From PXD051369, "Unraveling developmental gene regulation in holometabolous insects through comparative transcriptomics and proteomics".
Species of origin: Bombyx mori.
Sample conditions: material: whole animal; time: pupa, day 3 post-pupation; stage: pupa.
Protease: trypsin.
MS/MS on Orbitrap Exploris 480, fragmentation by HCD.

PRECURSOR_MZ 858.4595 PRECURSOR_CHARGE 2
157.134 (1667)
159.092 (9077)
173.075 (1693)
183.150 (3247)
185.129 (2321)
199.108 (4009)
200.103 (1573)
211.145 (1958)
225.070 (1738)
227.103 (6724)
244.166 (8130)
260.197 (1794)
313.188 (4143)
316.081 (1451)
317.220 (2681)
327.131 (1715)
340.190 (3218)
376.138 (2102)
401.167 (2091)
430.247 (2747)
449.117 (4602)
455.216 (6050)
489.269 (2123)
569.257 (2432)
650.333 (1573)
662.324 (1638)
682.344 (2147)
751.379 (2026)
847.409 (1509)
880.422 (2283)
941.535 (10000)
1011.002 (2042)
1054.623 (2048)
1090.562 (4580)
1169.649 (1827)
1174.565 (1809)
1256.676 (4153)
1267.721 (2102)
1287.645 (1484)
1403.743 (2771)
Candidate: LAQFSDLPNDIEILK
Probability: 90%
Molecular formula: C78H126N18O25
Theoretical neutral mass: 1714.9142 Da
Error: -5.7 ppm
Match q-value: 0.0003
Observed mass: 1714.904 Da
Matched peaks: 157.134 is a2, 185.129 is b2, 260.197 is y2, 313.188 is b3, 327.131 is PND internal, 569.257 is PNDIE internal, 662.324 is b6, 682.344 is PNDIEI internal, 941.535 is y8, 1054.623 is y9, 1169.649 is y10, 1256.676 is y11, 1403.743 is y12